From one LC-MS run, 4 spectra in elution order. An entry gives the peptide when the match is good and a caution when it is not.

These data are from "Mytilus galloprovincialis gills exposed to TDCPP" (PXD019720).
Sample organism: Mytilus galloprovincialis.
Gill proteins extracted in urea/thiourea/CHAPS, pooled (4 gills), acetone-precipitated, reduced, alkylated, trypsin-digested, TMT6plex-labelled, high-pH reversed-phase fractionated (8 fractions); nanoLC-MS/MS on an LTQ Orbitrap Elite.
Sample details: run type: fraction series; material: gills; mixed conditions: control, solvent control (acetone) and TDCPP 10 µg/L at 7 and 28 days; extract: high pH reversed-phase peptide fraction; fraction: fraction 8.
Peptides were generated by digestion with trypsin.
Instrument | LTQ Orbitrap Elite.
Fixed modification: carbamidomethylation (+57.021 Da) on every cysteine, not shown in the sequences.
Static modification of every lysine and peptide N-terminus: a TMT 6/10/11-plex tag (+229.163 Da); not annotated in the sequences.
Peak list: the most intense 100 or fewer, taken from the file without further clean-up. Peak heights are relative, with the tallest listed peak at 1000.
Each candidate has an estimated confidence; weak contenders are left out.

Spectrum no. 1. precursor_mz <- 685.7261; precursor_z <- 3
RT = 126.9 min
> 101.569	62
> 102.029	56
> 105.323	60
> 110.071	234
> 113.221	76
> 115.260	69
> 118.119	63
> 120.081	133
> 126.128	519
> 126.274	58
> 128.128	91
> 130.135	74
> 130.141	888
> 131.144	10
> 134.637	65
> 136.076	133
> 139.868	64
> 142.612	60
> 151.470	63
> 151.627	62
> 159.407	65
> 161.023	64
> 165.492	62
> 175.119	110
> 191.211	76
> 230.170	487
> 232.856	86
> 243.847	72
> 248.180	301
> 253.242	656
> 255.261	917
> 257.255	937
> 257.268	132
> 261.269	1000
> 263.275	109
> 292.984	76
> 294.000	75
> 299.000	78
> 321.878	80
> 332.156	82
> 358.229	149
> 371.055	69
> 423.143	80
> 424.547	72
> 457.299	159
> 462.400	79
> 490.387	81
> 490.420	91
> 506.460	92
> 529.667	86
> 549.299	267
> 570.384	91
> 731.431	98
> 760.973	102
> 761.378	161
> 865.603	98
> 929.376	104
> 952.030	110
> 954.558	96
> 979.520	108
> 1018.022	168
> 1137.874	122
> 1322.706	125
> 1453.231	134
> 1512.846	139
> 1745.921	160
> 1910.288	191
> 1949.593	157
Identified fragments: 175.119 y1 +R, 549.299 y5, 761.378 y7 +PD, 358.229 b2 +GA, 457.299 b3 +V, 570.384 b4 +L, 332.156 y3-17, 120.081 imm. F, 136.076 imm. Y, 230.170 cleaved tag, 126.128 reporter ion, 128.128 reporter ion, 130.135 reporter ion, 130.141 reporter ion, 131.144 reporter ion
Best candidate: GAVLFGYKPDSISSR (confidence 90%)
Elemental formula: C88[13C]8H153N21[15N]2O26; Calculated monoisotopic mass: 2054.1566 Da; Cleavages seen: 6 of 14; Protein match: Uncharacterized protein (MGAL_10B074563, A0A8B6CCX4)

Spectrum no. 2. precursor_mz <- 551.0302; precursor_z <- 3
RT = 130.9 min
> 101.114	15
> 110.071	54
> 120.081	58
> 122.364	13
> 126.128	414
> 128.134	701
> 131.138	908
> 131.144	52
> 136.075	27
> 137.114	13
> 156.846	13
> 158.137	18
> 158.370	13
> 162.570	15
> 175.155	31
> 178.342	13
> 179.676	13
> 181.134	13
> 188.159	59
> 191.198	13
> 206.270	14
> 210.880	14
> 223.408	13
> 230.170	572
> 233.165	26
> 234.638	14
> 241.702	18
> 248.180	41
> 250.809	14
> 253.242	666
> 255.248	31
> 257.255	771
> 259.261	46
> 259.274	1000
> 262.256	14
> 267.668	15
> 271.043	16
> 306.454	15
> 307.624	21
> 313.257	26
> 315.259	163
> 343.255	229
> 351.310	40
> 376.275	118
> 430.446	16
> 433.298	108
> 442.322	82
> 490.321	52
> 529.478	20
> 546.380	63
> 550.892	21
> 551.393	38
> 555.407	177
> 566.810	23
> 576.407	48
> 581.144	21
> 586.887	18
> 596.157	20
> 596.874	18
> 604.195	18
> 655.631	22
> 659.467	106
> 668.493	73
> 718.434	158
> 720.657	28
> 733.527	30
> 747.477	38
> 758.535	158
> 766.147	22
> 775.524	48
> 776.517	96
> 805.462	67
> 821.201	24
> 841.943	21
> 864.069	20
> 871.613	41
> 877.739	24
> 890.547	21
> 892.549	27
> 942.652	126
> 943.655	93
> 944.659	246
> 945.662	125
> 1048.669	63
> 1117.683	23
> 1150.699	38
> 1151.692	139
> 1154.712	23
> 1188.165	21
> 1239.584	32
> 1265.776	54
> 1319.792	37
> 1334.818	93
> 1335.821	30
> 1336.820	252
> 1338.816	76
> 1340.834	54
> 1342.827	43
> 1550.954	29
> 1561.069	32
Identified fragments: 376.275 y1 +K, 733.527 y2 +K, 1048.669 y5 +DSI, 343.255 b1 +I, 490.321 b2 +F, 718.434 b4 +ID, 805.462 b5 +S, 315.259 a1, 120.081 imm. F, 230.170 cleaved tag, 126.128 reporter ion, 128.134 reporter ion, 131.138 reporter ion, 131.144 reporter ion
Best candidate: IFIDSIKK (confidence 60%) or LFIDSIKK (confidence 30%)
The I/L forms fit the peaks equally well.

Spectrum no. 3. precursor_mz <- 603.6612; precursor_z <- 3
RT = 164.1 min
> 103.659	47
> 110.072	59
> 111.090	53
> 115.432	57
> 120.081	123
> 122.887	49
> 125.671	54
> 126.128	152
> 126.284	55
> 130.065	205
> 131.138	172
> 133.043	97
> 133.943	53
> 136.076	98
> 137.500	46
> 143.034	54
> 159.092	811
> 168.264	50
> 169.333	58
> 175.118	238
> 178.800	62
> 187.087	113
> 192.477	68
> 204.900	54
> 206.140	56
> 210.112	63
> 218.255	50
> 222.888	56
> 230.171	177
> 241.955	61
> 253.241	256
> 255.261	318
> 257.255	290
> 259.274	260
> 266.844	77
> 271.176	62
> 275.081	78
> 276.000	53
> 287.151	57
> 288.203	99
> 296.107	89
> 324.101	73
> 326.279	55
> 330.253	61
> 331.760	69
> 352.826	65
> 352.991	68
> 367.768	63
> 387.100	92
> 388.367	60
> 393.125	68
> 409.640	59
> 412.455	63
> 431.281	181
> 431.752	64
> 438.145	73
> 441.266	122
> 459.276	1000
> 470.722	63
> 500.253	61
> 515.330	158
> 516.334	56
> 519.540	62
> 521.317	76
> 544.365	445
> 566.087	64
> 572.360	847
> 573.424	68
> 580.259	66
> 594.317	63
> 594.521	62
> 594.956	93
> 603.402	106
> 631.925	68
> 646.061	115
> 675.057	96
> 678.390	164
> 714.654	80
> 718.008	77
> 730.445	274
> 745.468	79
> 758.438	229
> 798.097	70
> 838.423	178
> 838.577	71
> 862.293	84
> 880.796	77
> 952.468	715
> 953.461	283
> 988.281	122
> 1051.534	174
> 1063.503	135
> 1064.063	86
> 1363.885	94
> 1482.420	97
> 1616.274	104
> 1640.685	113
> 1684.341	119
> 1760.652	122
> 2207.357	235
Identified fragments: 175.118 y1 +R, 288.203 y2 +L, 515.330 y4 +NI, 678.390 y5 +Y, 838.423 y6 +C, 952.468 y7 +N, 1051.534 y8 +V, 459.276 b3 +AGT, 572.360 b4 +I, 758.438 b5 +W, 271.176 y2-17, 441.266 b3-18, 431.281 a3, 544.365 a4, 730.445 a5, 275.081 int. NC, 296.107 int. CY-28, 324.101 int. CY, 438.145 int. NCY, 133.043 imm. C(cam), 136.076 imm. Y, 159.092 imm. W, 230.171 cleaved tag, 126.128 reporter ion, 131.138 reporter ion, 516.334 y4 iso1
Best candidate: AGTIWVNCYNILR (confidence 99%)
Elemental formula: C79[13C]4H130N21[15N]O21S; Calculated monoisotopic mass: 1807.9606 Da; Cleavages seen: 9 of 12; Protein match: Omega-crystallin (MGAL_10B023521, A0A8B6GKQ4)

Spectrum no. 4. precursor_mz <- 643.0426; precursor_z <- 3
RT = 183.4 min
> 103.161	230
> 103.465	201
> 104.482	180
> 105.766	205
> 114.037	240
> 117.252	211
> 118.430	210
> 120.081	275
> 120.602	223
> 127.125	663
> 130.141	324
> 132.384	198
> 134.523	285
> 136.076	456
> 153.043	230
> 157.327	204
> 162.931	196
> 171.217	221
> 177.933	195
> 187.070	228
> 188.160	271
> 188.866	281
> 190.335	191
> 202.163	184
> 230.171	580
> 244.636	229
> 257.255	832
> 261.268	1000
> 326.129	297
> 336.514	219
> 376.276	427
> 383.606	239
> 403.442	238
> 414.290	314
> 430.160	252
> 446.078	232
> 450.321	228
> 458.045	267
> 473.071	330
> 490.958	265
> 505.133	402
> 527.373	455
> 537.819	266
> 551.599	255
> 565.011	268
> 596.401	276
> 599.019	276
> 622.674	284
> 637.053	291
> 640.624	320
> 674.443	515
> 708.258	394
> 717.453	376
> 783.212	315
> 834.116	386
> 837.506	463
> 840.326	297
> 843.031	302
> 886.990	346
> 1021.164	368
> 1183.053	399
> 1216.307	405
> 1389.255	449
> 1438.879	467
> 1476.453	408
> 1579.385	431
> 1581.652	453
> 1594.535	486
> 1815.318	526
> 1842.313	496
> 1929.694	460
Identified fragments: 376.276 y1 +K, 717.453 y4 +PML, 414.290 b2 +IA, 527.373 b3 +L, 674.443 b4 +F, 837.506 b5 +Y, 120.081 imm. F, 136.076 imm. Y, 230.171 cleaved tag, 127.125 reporter ion, 130.141 reporter ion
Best candidate: IALFYANSTPMLK (confidence 90%)
Elemental formula: C85[13C]8H149N17[15N]2O22S; Calculated monoisotopic mass: 1926.1054 Da; Cleavages seen: 6 of 12; Protein match: CYRIA/CYRIB Rac1 binding domain-containing protein (MGAL_10B050588, A0A8B6FTK4)